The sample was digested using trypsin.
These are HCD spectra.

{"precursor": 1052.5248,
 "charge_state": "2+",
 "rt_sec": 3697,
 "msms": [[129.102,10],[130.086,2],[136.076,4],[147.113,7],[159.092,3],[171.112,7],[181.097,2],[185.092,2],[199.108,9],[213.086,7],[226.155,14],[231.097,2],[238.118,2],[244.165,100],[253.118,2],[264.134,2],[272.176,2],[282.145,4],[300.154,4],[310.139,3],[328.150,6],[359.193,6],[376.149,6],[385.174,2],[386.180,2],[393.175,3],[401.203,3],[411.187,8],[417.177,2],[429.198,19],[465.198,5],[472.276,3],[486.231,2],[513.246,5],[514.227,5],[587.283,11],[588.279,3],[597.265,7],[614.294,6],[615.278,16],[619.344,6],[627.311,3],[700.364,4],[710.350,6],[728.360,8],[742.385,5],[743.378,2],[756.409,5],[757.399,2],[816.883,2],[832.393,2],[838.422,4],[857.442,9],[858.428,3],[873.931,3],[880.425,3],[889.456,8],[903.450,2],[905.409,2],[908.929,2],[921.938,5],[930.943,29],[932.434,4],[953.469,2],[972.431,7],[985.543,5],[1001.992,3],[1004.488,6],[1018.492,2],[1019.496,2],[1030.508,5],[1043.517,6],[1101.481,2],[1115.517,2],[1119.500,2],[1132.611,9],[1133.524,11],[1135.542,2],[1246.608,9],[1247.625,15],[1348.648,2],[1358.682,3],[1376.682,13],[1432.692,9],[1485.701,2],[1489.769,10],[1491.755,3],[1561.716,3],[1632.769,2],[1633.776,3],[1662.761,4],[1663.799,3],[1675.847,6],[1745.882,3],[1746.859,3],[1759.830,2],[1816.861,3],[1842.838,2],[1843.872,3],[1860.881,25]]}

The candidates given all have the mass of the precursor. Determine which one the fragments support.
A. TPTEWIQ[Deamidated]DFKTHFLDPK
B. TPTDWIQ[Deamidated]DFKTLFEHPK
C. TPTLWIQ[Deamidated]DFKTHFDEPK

A: TPTEWIQ[Deamidated]DFKTHFLDPK. Matches among the b and y ions: 28 for A, 8 for B and 8 for C.

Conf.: high
Fragment matches:
y1	147.113
y2	244.165
y3	359.193
y4	472.276
y5	619.344
y6	756.409
y7	857.442
y8	985.543
y9	1132.611
y11	1376.682
y12	1489.769
y13	1675.847
y13 2+	838.422
y15 2+	953.469
y16 2+	1001.992
b2	199.108
b3	300.154
b4	429.198
b5	615.278
b6	728.360
b8	972.431
b9	1119.500
b11	1348.648
b12	1485.701
b13	1632.769
b13 2+	816.883
b15	1860.881
b15 2+	930.943
y1-H2O	129.102
y1-NH3	130.086
y2-H2O	226.155
y11-H2O	1358.682
b2-H2O	181.097
b3-H2O	282.145
b4-H2O	411.187
b5-H2O	597.265
b6-H2O	710.350
b9-H2O	1101.481
b15-H2O 2+	921.938
a2	171.112
a4	401.203
a5	587.283
a6	700.364
precursor-H2O 2+	1043.517
internal DP-CO	185.092
internal DP	213.086
internal TE	231.097
internal PTE-H2O	310.139
internal PTE	328.150
internal THF	386.180
internal TEW	417.177
internal HFLD	513.246
internal PTEW	514.227
internal PTEWI	627.311
W immonium	159.092
b13 isotope	1633.776